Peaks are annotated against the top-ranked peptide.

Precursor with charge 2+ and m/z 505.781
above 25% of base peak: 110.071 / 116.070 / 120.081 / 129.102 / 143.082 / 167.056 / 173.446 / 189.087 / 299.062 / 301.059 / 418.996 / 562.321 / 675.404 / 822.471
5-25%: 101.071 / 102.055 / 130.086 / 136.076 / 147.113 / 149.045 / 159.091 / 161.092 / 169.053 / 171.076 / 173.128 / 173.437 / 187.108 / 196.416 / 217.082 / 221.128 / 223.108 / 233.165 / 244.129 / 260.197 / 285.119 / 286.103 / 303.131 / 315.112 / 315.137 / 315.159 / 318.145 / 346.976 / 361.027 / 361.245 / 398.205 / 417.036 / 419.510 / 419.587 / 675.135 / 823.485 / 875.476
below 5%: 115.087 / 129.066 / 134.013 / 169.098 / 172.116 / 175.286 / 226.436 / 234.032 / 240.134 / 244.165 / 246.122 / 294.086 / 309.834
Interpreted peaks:
y1	147.113
y2	260.197
y3	361.245
y5	562.321
y6	675.404
y7	822.471
b2	189.087
y1-18	129.102
y1-17	130.086
b2-18	171.076
b3-18	318.145
a2	161.092
int(SNT-18)	285.119
int(SNT)	303.131
imm. F	120.081
Assignment: STFLSNTLK
Confidence: 99%
Theoretical neutral mass: 1009.5444 Da; Bonds covered: 6 of 8; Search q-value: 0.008; From protein: Zinc finger protein 644 (ZNF644, Q9H582); Species: Homo sapiens; Residues whose order the peaks leave open: S1-T2, S5-N6

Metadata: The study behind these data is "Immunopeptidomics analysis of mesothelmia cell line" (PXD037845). Taxon: Homo sapiens. Note that the peptides were measured with no protease digestion. The measurements were made on Orbitrap Fusion.